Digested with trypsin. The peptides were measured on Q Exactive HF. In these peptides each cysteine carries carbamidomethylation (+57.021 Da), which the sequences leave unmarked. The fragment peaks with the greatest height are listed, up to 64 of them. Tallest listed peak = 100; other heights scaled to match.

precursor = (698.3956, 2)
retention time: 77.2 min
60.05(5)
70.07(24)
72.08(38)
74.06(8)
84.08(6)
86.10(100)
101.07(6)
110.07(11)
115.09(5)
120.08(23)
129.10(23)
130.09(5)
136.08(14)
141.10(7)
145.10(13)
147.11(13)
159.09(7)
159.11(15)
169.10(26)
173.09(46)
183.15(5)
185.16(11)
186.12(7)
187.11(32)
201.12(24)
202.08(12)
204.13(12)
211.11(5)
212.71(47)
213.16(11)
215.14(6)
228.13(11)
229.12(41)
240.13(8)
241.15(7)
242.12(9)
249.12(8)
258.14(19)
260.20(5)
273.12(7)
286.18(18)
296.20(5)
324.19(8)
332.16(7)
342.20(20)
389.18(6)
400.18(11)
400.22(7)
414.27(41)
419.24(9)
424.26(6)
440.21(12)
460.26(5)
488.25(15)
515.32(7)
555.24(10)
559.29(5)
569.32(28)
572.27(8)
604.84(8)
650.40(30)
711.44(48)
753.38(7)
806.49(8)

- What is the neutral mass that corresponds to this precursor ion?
  1394.777 Da, i.e. (m/z − 1.00728) × 2.

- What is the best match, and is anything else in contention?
  TALNGDIPVTPIGK (secure, 99%)

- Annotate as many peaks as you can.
  147.11 y_1 +K | 204.13 y_2 +G | 414.27 y_4 +PI | 515.32 y_5 +T | 711.44 y_7 +PV | 173.09 b_2 +TA | 286.18 b_3 +L | 400.22 b_4 +N | 572.27 b_6 +GD | 129.10 y_1-H2O | 130.09 y_1-NH3 | 186.12 y_2-H2O | 187.11 y_2-NH3 | 440.21 b_5-NH3 | 555.24 b_6-NH3 | 74.06 a_1 | 145.10 a_2 | 201.12 int(VT) | 228.13 int(LN) | 229.12 int(DI) | 400.18 int(LNGD) | 70.07 immonium P | 72.08 immonium V | 84.08 immonium K-NH3 | 86.10 immonium L/I

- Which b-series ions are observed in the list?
  b2, b3, b4 and b6.

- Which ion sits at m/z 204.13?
  Ion: y_2. m/z: 204.13. Corresponds to the last 2 residues (GK), charge 1+.